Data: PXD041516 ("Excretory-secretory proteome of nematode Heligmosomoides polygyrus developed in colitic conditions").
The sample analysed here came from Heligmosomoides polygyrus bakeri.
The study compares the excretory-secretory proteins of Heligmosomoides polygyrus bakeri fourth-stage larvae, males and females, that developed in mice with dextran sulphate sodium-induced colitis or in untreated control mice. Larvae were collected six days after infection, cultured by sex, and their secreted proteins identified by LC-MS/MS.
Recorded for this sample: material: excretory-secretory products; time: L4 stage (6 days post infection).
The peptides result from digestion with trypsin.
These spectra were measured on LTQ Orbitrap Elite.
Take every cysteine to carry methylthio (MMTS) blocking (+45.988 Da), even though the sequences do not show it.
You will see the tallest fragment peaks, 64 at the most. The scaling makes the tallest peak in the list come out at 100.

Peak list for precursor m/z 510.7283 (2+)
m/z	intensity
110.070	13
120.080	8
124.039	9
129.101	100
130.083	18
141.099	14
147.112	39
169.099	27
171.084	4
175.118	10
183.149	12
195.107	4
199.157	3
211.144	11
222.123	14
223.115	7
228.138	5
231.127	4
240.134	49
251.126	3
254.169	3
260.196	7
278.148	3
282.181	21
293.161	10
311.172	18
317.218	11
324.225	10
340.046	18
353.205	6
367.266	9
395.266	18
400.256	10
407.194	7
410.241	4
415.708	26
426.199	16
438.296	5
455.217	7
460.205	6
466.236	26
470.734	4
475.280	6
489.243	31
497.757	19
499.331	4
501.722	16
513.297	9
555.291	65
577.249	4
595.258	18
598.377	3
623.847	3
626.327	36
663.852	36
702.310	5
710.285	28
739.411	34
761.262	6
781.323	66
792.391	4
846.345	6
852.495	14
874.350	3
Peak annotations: y1+ +K (147.112) | y2+ +L (260.196) | y3+ +G (317.218) | y5+ +EC (595.258) | y6+ +D (710.285) | y7+ +A (781.323) | y8++ +K (455.217) | b2+ +(-17.03)-QK (240.134) | b3+ +A (311.172) | b4+ +D (426.199) | b7+ +ECG (761.262) | b8+ +L (874.350) | y1-H2O+ (129.101) | y5-H2O+ (577.249) | b2-H2O+ (222.123) | b3-H2O+ (293.161) | a8+ (846.345) | precursor-H2O++ (501.722)
Match: (-17.03)-QKADECGLK 0.99
Modifications: cyclisation to pyroglutamate on the N-terminus; Molecular formula: C41H69N11O15S2; Mass error: +0.4 ppm; Share of listed intensity explained: 41%; Backbone bonds with an ion: 7 of 8; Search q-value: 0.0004; Source protein: Cystatin domain-containing protein (HPBE_LOCUS12496, A0A183FVV0); Protein's organism: Heligmosomoides polygyrus; Precursor neutral mass: 1019.442 Da